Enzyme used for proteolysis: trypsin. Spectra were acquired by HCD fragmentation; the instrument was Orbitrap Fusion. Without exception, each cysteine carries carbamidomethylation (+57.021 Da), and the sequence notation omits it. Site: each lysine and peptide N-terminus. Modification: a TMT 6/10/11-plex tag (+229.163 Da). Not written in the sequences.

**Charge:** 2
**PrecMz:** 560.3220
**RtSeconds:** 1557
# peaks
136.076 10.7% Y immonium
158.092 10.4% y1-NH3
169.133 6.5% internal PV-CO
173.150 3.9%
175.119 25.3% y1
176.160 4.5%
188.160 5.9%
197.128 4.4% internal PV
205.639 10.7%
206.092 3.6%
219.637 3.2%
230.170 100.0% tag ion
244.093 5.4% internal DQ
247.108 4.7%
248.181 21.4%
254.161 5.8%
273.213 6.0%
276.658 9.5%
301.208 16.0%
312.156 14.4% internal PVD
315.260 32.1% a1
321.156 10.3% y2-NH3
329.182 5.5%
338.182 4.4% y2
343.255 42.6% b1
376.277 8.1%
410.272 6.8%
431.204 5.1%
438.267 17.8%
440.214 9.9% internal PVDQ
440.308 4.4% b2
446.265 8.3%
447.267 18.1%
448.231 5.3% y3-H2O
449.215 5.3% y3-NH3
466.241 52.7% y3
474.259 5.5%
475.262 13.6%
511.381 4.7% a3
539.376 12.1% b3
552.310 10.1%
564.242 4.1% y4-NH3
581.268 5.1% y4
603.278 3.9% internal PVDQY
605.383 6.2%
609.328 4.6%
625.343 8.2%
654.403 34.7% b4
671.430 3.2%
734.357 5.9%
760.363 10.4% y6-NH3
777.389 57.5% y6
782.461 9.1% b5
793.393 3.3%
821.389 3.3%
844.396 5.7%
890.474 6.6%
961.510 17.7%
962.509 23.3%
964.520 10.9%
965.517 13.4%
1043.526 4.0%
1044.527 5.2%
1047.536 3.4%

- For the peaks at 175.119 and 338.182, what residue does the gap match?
  The spacing of 163.063 matches tyrosine (Y), whose residue mass is 163.063.

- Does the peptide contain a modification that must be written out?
  No modification to report.

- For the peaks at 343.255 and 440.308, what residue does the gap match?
  A residue mass of 97.053, that of proline (P), matches the observed gap of 97.053.

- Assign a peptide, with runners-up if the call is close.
  LPVDQYR [confident]

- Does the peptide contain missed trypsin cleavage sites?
  Zero.

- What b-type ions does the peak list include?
  b1, b2, b3, b4 and b5.

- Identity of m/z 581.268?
  Assignment for m/z 581.268: y4, i.e. the last 4 residues (DQYR), charge 1+.

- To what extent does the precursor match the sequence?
  The calculated m/z equals 560.3216; accordingly, the error equals +0.7 ppm.